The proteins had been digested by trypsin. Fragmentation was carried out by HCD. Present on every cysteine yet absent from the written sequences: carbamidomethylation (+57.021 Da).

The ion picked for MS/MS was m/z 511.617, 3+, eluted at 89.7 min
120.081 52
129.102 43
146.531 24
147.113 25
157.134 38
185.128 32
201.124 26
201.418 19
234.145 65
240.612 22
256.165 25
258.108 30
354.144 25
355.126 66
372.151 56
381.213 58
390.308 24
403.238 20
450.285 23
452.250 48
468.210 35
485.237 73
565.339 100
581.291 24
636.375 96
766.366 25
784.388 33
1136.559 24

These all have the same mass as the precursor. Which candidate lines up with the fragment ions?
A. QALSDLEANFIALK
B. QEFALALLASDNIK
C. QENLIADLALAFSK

It is C, QENLIADLALAFSK.

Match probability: 99%
Fragment matches:
| m/z | ion |
|---|---|
| 120.081 | immonium F |
| 129.102 | y1-H2O |
| 147.113 | y1 |
| 157.134 | internal-IA-CO |
| 185.128 | internal-IA |
| 234.145 | y2 |
| 256.165 | internal-ALA |
| 258.108 | b2 |
| 354.144 | b3-H2O |
| 355.126 | b3-NH3 |
| 372.151 | b3 |
| 381.213 | y3 |
| 452.250 | y4 |
| 468.210 | b4-NH3 |
| 485.237 | b4 |
| 565.339 | y5 |
| 581.291 | b5-NH3 |
| 636.375 | y6 |
| 766.366 | b7-H2O |
| 784.388 | b7 |